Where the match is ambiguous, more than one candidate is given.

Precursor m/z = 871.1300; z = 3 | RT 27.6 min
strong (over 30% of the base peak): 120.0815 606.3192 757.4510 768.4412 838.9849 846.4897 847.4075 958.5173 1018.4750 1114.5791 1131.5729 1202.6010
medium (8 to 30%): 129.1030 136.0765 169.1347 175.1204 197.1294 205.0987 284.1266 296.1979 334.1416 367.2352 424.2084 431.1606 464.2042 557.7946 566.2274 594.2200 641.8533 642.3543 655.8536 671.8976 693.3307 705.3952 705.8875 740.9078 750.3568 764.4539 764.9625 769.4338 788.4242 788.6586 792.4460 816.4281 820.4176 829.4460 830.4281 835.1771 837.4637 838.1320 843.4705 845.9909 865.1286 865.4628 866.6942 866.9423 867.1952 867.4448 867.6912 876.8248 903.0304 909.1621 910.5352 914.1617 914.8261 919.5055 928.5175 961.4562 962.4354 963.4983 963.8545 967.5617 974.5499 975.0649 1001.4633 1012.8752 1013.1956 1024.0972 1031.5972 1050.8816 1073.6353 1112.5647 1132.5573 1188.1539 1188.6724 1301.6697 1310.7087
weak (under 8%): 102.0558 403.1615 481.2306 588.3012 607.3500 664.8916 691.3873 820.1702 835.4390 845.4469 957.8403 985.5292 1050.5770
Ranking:
1. LGDSSKLQVGEPVVAIGNPGGNEFAR (99%)
Mods: none | Precursor error: +10.7 ppm | Matched intensity: 41% | Cleavages seen: 15 of 25 | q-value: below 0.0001 | Organism: Acididesulfobacillus acetoxydans | Observed mass: 2610.368 Da | Order not shown by the fragments: L1-K6, L7-Q8, G21-A25
Interpreted peaks: 102.0558 -> immonium E; 120.0815 -> immonium F; 175.1204 -> y1; 284.1266 -> internal-GEP; 296.1979 -> internal-PVV; 367.2352 -> internal-PVVA; 424.2084 -> y8^2; 481.2306 -> y9^2; 557.7946 -> b11^2; 588.3012 -> b6; 606.3192 -> b12^2; 655.8536 -> b13^2; 693.3307 -> y6; 705.3952 -> b14^2; 740.9078 -> b15^2; 750.3568 -> y7; 829.4460 -> b8; 847.4075 -> y8; 865.1286 -> prec-H2O^3; 865.4628 -> prec-H2O^3+i; 928.5175 -> b9; 961.4562 -> y9; 985.5292 -> b10; 1018.4750 -> y10; 1114.5791 -> b11; 1131.5729 -> y11; 1202.6010 -> y12; 1301.6697 -> y13; 1310.7087 -> b13

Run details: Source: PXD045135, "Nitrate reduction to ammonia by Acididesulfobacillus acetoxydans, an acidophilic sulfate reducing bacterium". In terms of species, the sample is from Acididesulfobacillus acetoxydans. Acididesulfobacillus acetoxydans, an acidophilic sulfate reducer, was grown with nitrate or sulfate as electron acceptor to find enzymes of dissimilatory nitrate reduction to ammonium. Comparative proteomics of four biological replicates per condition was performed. The sample: strain: DSM 29876; material: cells; medium: anoxic basal medium with glycerol and yeast extract; time: mid-exponential phase; treatment: sulfate as electron acceptor (20 mM sulfate). Cleaved with trypsin. Spectra were acquired by HCD fragmentation; the instrument was Orbitrap Exploris 480.